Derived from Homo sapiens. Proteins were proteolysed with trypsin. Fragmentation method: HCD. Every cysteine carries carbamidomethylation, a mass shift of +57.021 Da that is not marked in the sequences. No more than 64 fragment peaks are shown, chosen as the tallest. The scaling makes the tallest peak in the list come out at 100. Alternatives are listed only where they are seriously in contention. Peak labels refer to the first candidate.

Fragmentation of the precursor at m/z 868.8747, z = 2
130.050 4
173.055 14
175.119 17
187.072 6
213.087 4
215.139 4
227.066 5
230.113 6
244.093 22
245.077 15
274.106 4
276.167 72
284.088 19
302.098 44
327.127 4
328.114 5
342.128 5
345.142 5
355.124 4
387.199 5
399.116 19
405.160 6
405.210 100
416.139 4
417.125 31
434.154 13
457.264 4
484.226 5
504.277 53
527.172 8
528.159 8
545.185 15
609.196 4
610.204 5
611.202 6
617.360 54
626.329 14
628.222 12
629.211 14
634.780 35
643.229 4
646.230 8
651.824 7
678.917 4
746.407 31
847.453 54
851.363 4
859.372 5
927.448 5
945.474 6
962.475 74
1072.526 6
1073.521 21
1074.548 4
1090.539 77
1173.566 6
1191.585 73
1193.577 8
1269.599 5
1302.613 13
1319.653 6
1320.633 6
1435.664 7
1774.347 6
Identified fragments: y3 (405.21), y9 (1090.54), y8 (962.48), y10 (1191.59), y2 (276.17), y7 (847.45), y5 (617.36), y4 (504.28), b3 (302.10), b4 (417.13), y6 (746.41), internal DQ (244.09), y9-NH3 (1073.52), b3-H2O (284.09), b4-H2O (399.12), y1 (175.12), b5 (545.19), internal ED (245.08), b6-NH3 (629.21), b2 (173.06), y11-NH3 (1302.61), b6-H2O (628.22), b5-H2O (527.17), b6 (646.23), b5-NH3 (528.16), internal QT (230.11), y11 (1319.65), y9-H2O (1072.53), internal GE (187.07), y10-H2O (1173.57), internal DQT (345.14), internal ED-H2O (227.07), precursor-H2O 2+ (859.37), y3-H2O (387.20), a3 (274.11)
Peptide call: DGEDQTQDTELVETR at M+1
Confidence: high, 90%
Next best: none close
Calculated mass: 1734.7544 Da; Matched intensity: 83%; Measured neutral mass: 1735.735 Da (M+1 peak); Order not shown by the fragments: D1-G2